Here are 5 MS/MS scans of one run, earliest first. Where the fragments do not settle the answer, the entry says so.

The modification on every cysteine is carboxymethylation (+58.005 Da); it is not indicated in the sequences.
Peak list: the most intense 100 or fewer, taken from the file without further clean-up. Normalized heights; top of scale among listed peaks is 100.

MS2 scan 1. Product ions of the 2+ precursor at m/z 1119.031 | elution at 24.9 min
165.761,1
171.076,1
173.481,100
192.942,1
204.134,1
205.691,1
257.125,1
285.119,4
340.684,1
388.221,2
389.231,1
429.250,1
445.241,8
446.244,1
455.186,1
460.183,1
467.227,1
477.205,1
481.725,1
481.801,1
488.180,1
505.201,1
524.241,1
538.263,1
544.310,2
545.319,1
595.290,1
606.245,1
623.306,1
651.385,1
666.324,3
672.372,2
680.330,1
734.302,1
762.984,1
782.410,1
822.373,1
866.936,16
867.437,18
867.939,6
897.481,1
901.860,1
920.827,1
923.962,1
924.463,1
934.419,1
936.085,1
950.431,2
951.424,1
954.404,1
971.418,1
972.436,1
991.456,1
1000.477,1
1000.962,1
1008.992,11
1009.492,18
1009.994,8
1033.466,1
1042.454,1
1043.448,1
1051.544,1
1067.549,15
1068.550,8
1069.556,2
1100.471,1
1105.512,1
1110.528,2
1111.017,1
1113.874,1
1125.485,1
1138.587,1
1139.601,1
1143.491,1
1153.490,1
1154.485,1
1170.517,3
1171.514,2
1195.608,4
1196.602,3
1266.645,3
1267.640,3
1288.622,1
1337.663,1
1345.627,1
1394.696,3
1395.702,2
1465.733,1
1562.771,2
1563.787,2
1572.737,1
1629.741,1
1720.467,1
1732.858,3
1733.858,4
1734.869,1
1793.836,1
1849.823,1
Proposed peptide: GYP[Oxidation]GNP[Oxidation]GPAGAAGAP[Oxidation]GPQGAVGP[Oxidation]AGK
Certainty: moderate, 70%
Observed mass: 2236.047 Da
Assignments: 204.134 -> y(2) | 257.125 -> int. QGA | 285.119 -> int. P[Oxidation]GN | 388.221 -> y(4) | 445.241 -> y(5) | 446.244 -> y(5) iso1 | 455.186 -> int. P[Oxidation]GNP[Oxidation]G | 467.227 -> int. P[Oxidation]GPAGA | 488.180 -> b(5)-NH3 | 505.201 -> b(5) | 544.310 -> y(6) | 672.372 -> y(8) | 866.936 -> y(21)^2 | 867.437 -> y(21)^2 iso1 | 867.939 -> y(21)^2 iso2 | 897.481 -> y(10) | 923.962 -> y(22)^2 | 924.463 -> y(22)^2 iso1 | 954.404 -> b(11)-NH3 | 971.418 -> b(11) | 1000.477 -> y(24)-NH3^2 | 1008.992 -> y(24)^2 | 1009.492 -> y(24)^2 iso1 | 1009.994 -> y(24)^2 iso2 | 1042.454 -> b(12) | 1067.549 -> y(12) | 1068.550 -> y(12) iso1 | 1069.556 -> y(12) iso2 | 1110.528 -> precursor-NH3^2 | 1138.587 -> y(13) | 1153.490 -> b(14)-NH3 | 1154.485 -> b(14)-NH3 iso1 | 1170.517 -> b(14) | 1171.514 -> b(14) iso1 | 1195.608 -> y(14) | 1196.602 -> y(14) iso1 | 1266.645 -> y(15) | 1267.640 -> y(15) iso1 | 1337.663 -> y(16) | 1394.696 -> y(17) | 1395.702 -> y(17) iso1 | 1465.733 -> y(18) | 1562.771 -> y(19) | 1563.787 -> y(19) iso1 | 1732.858 -> y(21) | 1733.858 -> y(21) iso1 | 1734.869 -> y(21) iso2 | 1849.823 -> b(22)

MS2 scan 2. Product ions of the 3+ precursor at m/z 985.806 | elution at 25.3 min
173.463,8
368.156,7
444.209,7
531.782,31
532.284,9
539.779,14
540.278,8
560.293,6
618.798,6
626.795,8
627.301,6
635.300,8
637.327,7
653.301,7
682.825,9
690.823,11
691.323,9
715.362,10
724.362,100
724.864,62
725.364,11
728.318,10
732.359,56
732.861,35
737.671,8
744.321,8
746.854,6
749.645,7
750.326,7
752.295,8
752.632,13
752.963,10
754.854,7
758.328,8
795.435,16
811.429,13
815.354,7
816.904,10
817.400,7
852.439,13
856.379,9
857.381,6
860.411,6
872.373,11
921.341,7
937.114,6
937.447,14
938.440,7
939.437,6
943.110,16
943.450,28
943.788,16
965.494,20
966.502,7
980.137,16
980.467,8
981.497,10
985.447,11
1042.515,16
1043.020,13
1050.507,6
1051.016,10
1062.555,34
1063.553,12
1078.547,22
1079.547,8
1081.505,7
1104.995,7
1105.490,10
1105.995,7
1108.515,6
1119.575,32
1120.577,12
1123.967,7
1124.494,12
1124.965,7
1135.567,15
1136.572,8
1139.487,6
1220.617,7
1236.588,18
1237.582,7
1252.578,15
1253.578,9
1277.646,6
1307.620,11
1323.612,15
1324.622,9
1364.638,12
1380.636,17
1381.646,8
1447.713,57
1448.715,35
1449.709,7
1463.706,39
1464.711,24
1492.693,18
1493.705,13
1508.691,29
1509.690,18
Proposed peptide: GAP[Oxidation]GEKGEGGP[Oxidation]P[Oxidation]GIAGQP[Oxidation]GGTGPP[Oxidation]GPP[Oxidation]GPQGVK
Certainty: very weak, 25%
Observed mass: 2954.396 Da
Assignments: 444.209 -> int. EKGE | 531.782 -> y(11)^2 | 532.284 -> y(11)^2 iso1 | 540.278 -> int. P[Oxidation]GIAGQ | 560.293 -> y(12)^2 | 626.795 -> b(14)^2 | 627.301 -> b(14)^2 iso1 | 653.301 -> b(15)-H2O^2 | 690.823 -> b(16)^2 | 691.323 -> b(16)^2 iso1 | 715.362 -> y(16)-H2O^2 | 724.362 -> y(16)^2 | 724.864 -> y(16)^2 iso1 | 725.364 -> y(16)^2 iso2 | 754.854 -> b(17)^2 | 795.435 -> y(8) | 816.904 -> y(18)^2 | 817.400 -> y(18)^2 iso1 | 856.379 -> b(10) | 857.381 -> b(10) iso1 | 965.494 -> y(10) | 966.502 -> y(10) iso1 | 980.137 -> precursor-NH3^3 | 980.467 -> precursor-NH3^3 iso1 | 1050.507 -> y(23)^2 | 1051.016 -> y(23)^2 iso1 | 1062.555 -> y(11) | 1063.553 -> y(11) iso1 | 1119.575 -> y(12) | 1120.577 -> y(12) iso1 | 1139.487 -> b(13) | 1220.617 -> y(13) | 1252.578 -> b(14) | 1253.578 -> b(14) iso1 | 1277.646 -> y(14) | 1323.612 -> b(15) | 1324.622 -> b(15) iso1 | 1380.636 -> b(16) | 1381.646 -> b(16) iso1 | 1447.713 -> y(16) | 1448.715 -> y(16) iso1 | 1449.709 -> y(16) iso2 | 1508.691 -> b(17) | 1509.690 -> b(17) iso1

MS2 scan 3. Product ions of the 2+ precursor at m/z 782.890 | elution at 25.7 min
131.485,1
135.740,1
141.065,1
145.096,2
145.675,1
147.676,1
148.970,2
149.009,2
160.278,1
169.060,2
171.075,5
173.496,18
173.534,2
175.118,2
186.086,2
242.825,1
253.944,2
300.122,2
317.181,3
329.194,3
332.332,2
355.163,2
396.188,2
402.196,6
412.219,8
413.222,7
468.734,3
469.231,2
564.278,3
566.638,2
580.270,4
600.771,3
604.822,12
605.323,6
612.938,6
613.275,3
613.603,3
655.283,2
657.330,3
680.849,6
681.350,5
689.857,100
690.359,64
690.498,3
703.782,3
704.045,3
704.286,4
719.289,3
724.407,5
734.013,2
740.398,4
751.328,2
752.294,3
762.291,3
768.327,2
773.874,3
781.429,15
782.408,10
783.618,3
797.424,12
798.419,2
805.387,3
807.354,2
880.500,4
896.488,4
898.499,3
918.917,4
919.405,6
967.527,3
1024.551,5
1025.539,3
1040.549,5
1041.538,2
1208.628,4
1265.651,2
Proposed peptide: GEP[Oxidation]GPAGSVGP[Oxidation]AGAVGPR
Certainty: weak, 45%
Competing matches: GEP[Oxidation]GP[Oxidation]AGSVGPAGAVGPR - very weak, 25%
Localization is not certain.
Observed mass: 1563.765 Da
Assignments (top candidate): 169.060 -> b(2)-H2O | 171.075 -> int. P[Oxidation]G | 175.118 -> y(1) | 300.122 -> b(3) | 329.194 -> y(3) | 396.188 -> int. P[Oxidation]GPAG | 412.219 -> int. PAGSV | 604.822 -> y(14)^2 | 605.323 -> y(14)^2 iso1 | 680.849 -> y(16)-H2O^2 | 681.350 -> y(16)-H2O^2 iso1 | 689.857 -> y(16)^2 | 690.359 -> y(16)^2 iso1 | 740.398 -> y(8) | 773.874 -> precursor-H2O^2 | 797.424 -> y(9) | 807.354 -> b(10)-H2O | 896.488 -> y(10) | 1040.549 -> y(12) | 1208.628 -> y(14) | 1265.651 -> y(15)

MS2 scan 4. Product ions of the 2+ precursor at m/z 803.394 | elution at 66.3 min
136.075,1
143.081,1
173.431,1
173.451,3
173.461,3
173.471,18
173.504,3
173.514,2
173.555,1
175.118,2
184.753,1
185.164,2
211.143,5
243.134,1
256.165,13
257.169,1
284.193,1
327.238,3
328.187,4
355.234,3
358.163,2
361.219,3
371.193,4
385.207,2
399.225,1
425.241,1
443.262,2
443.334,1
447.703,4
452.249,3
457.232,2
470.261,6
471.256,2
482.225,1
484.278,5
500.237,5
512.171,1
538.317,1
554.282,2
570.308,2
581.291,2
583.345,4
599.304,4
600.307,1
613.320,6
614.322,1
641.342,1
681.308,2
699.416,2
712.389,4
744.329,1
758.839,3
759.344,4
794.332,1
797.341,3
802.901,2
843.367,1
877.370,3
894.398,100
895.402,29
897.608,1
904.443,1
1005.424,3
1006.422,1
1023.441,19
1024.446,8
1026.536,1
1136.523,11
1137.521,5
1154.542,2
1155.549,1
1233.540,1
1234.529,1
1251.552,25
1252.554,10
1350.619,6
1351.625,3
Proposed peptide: AALVDLEPGTM[Dioxidation]DSVR
Certainty: strong, 85%
Calculated mass: 1604.7716 Da
Explained intensity: 72%
Observed mass: 1604.773 Da
Assignments: 143.081 -> b(2) | 175.118 -> y(1) | 243.134 -> int. LE | 256.165 -> b(3) | 257.169 -> b(3) iso1 | 327.238 -> a(4) | 328.187 -> int. LVD | 355.234 -> b(4) | 358.163 -> int. DLE | 361.219 -> y(3) | 399.225 -> int. ALVD | 447.703 -> y(8)^2 | 452.249 -> b(5)-H2O | 457.232 -> int. VDLE | 470.261 -> b(5) | 583.345 -> b(6) | 712.389 -> b(7) | 797.341 -> y(7) | 877.370 -> y(8)-NH3 | 894.398 -> y(8) | 895.402 -> y(8) iso1 | 1005.424 -> y(9)-H2O | 1006.422 -> y(9)-H2O iso1 | 1023.441 -> y(9) | 1024.446 -> y(9) iso1 | 1136.523 -> y(10) | 1137.521 -> y(10) iso1 | 1233.540 -> y(11)-H2O | 1251.552 -> y(11) | 1252.554 -> y(11) iso1 | 1350.619 -> y(12) | 1351.625 -> y(12) iso1

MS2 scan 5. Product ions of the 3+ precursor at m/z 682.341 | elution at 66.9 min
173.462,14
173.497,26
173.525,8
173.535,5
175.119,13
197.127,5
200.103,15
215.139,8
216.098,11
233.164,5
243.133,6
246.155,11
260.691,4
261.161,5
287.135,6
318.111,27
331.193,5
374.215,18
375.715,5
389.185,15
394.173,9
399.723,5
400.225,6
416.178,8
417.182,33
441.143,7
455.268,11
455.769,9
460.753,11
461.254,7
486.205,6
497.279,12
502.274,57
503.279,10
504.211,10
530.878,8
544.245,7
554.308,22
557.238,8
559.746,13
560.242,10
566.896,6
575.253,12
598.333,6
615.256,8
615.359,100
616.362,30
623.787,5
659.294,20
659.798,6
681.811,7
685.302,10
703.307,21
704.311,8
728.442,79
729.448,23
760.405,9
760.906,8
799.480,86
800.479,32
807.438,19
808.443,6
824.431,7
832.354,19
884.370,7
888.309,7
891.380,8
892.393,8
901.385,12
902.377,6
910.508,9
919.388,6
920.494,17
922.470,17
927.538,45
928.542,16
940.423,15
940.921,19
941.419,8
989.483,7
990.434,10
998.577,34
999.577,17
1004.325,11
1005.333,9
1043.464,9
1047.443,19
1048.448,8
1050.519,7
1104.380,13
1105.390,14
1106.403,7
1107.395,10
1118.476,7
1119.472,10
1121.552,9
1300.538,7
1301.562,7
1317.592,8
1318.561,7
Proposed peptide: GP[Oxidation]M[Oxidation]VSAQESQAQAILQQAR
Certainty: moderate, 70%
Observed mass: 2044.001 Da
Assignments: 175.119 -> y(1) | 200.103 -> int. AQ | 216.098 -> int. SQ | 246.155 -> y(2) | 287.135 -> int. SAQ | 318.111 -> b(3) | 374.215 -> y(3) | 389.185 -> a(4) | 416.178 -> int. SAQE | 417.182 -> b(4) | 486.205 -> b(5)-H2O | 502.274 -> y(4) | 503.279 -> y(4) iso1 | 504.211 -> b(5) | 557.238 -> b(6)-H2O | 575.253 -> b(6) | 598.333 -> y(5)-NH3 | 615.359 -> y(5) | 616.362 -> y(5) iso1 | 685.302 -> b(7)-H2O | 703.307 -> b(7) | 704.311 -> b(7) iso1 | 728.442 -> y(6) | 729.448 -> y(6) iso1 | 799.480 -> y(7) | 800.479 -> y(7) iso1 | 832.354 -> b(8) | 910.508 -> y(8)-NH3 | 919.388 -> b(9) | 927.538 -> y(8) | 928.542 -> y(8) iso1 | 998.577 -> y(9) | 999.577 -> y(9) iso1 | 1047.443 -> b(10) | 1048.448 -> b(10) iso1 | 1118.476 -> b(11) | 1300.538 -> b(13)-NH3

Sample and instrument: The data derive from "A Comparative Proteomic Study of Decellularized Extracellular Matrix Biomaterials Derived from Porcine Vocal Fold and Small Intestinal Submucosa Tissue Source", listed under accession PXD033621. The sample analysed here came from Sus scrofa. The protein sample was treated with trypsin for digestion. Run on Orbitrap Fusion.